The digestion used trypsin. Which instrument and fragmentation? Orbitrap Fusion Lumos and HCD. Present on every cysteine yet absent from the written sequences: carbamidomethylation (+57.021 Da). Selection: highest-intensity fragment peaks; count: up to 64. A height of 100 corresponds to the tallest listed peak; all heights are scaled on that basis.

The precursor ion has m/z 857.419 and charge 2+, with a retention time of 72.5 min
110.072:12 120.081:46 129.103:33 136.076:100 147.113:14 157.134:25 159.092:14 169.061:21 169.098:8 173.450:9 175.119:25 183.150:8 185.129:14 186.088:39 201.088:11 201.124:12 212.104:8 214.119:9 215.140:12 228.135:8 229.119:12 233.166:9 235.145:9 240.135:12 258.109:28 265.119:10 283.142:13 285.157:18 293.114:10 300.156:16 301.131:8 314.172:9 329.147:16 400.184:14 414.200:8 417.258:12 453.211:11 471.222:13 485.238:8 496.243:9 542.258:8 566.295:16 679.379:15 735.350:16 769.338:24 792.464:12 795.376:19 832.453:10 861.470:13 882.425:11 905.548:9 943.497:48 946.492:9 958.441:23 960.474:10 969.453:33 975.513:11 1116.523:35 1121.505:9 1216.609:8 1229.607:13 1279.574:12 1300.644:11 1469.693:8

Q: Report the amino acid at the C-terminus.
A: Lysine, i.e. K.

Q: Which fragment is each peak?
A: 120.08 immonium F | 129.10 y1-H2O | 147.11 y1 | 169.06 b2-NH3 | 186.09 b2 | 285.16 b3 | 300.16 internal VEA | 314.17 internal EAL | 414.20 b4 | 485.24 b5 | 496.24 y4 | 769.34 y7 | 882.43 y8 | 969.45 y9 | 1116.52 y10 | 1229.61 y11 | 1300.64 y12

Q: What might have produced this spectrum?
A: GQVEALFSLSADDFSK (near certain)

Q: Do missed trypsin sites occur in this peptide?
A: None were missed.